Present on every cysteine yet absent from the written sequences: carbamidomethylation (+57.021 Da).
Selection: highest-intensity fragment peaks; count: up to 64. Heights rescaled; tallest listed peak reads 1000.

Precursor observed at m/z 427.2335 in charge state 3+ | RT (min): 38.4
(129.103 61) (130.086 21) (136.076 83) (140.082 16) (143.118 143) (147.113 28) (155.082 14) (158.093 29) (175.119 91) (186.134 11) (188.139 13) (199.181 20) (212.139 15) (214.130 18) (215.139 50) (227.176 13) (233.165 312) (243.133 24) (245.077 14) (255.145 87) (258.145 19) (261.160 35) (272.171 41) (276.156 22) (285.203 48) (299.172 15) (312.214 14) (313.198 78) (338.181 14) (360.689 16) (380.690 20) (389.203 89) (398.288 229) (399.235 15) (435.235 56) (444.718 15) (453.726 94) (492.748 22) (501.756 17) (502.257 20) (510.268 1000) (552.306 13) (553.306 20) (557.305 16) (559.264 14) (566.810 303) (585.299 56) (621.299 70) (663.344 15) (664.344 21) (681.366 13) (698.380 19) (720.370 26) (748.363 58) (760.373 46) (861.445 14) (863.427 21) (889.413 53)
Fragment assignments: 175.119 y1+ +R; 272.171 y2+ +P; 435.235 y3+ +Y; 621.299 y5+ +GE; 389.203 y6++ +R; 453.726 y7++ +E; 510.268 y8++ +L; 566.810 y9++ +I; 261.160 b2+ +FI; 158.093 y1-NH3+; 255.145 y2-NH3+; 760.373 y6-NH3+; 380.690 y6-NH3++; 889.413 y7-NH3+; 444.718 y7-H2O++; 501.756 y8-NH3++; 233.165 a2+; 186.134 internal-RG-CO; 199.181 internal-IL-CO; 214.130 internal-RG; 215.139 internal-LE-CO; 227.176 internal-IL; 243.133 internal-LE; 399.235 internal-LER; 136.076 imm(Y); 502.257 y8-NH3++ 13C
Possible sequences:
- FILERGEYPR (prob. 99%)
Mass error: +5.1 ppm
Matched intensity: 70%
Bond coverage: 8 of 9
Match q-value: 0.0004
Protein match: Beta-crystallin A3 (CRYBA1, P05813)
Residues: 86-95
Neutral mass: 1278.679 Da

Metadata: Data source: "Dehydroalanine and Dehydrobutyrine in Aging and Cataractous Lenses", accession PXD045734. The sample derives from Homo sapiens. Experimental condition: material: lens fiber cells; extract: urea-insoluble fraction; lens region: outer nucleus. Enzyme used for proteolysis: trypsin. Mass spectrometer: Q Exactive. Fragmentation method: HCD.